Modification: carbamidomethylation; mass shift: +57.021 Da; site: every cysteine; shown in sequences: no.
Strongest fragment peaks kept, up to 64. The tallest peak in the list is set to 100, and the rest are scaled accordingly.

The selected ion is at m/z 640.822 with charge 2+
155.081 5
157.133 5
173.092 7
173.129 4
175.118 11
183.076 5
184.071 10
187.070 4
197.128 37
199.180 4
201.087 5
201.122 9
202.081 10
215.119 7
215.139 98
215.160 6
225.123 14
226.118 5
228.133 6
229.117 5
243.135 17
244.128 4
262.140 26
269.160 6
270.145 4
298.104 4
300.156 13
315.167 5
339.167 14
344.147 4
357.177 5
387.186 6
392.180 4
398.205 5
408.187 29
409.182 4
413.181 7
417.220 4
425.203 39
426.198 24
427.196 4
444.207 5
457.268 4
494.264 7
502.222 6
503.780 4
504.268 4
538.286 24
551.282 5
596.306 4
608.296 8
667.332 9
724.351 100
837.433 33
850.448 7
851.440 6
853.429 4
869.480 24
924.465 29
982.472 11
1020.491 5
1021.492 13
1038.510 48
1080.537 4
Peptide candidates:
- EINSLGEIYDK (secure, 99%)
PTMs: none | Chemical formula: C56H89N13O21 | Calculated mass: 1279.6296 Da | Explained intensity: 68% | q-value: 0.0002 | Protein match: Type 2 topoisomerase subunit B (gyrB, O67137) | Position in protein: 703-713 | Protein's organism: Aquifex aeolicus | Peptide ends: one end was not made by the enzyme | Order taken from the database: E1-I2, D10-K11
Fragment ions: 173.129 = internal SL-CO, 184.071 = internal NS-H2O, 187.070 = internal GE, 201.122 = internal SL, 202.081 = internal NS, 215.139 = a2, 225.123 = b2-H2O, 228.133 = internal IN, 243.135 = b2, 244.128 = y2-H2O, 262.140 = y2, 300.156 = internal LGE, 315.167 = internal INS, 339.167 = b3-H2O, 357.177 = b3, 387.186 = internal SLGE, 392.180 = internal IYD, 425.203 = y3, 426.198 = b4-H2O, 444.207 = b4, 538.286 = y4, 596.306 = b6-H2O, 667.332 = y5, 724.351 = y6, 837.433 = y7, 924.465 = y8, 1020.491 = y9-H2O, 1021.492 = y9-NH3, 1038.510 = y9

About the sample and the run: Derived from Aquifex aeolicus. Conditions of this sample: strain: VF5; material: cells; medium: SME mineral medium with thiosulfate under H2/CO2; time: late exponential phase; extract: total protein extract (5% SDS), S-Trap digestion. The protease used was trypsin. Spectra were acquired by HCD fragmentation; the instrument was Q Exactive.